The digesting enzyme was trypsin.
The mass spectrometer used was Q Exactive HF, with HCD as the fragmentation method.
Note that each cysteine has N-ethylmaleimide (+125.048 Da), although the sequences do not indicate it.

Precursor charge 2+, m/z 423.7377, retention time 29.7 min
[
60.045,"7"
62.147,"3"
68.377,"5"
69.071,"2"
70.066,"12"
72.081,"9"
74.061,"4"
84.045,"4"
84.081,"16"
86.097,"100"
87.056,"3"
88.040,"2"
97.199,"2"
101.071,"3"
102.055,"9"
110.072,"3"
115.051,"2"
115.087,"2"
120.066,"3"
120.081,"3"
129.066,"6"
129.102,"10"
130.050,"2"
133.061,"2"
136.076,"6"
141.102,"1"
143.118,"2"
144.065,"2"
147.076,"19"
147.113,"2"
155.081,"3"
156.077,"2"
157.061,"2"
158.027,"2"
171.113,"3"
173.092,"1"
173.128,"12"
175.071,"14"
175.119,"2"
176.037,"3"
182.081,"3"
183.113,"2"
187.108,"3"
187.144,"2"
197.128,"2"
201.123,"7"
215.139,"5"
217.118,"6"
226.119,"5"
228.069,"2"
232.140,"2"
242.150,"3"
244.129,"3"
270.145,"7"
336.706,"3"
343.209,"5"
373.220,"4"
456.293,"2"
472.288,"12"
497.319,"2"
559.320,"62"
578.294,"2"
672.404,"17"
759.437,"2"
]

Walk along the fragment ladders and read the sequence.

A neutral mass of 845.461 Da follows from the precursor at m/z 423.7377 with charge 2+.

y-ion series, C-terminus onward, starting at 19.018 (water plus a proton):
y1 120.066: +101.048 = T
y2 217.118: +97.052 = P
y3 373.220: +156.102 = R
y4 472.288: +99.068 = V
y5 559.320: +87.032 = S
y6 672.404: +113.084 = L/I
y7 759.437: +87.033 = S
MH+ minus the last y ion: 87.03 = S

Calculated mass 845.461 Da; matched peptide SSISVRPT. The mass differences alone cannot distinguish L from I.

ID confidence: very strong, 99%
Fragment matches: 120.07 = y1, 217.12 = y2, 373.22 = y3, 472.29 = y4, 559.32 = y5, 672.40 = y6, 336.71 = y6++, 759.44 = y7, 175.07 = b2, 102.06 = y1-H2O, 157.06 = b2-H2O, 270.15 = b3-H2O, 60.05 = a1, 147.08 = a2, 173.13 = SI-CO internal, 183.11 = SI-H2O internal, 187.11 = SV internal, 201.12 = SI internal, 343.21 = SVR internal, 456.29 = ISVR internal, 70.07 = imm P, 72.08 = imm V, 74.06 = imm T, 86.10 = imm L/I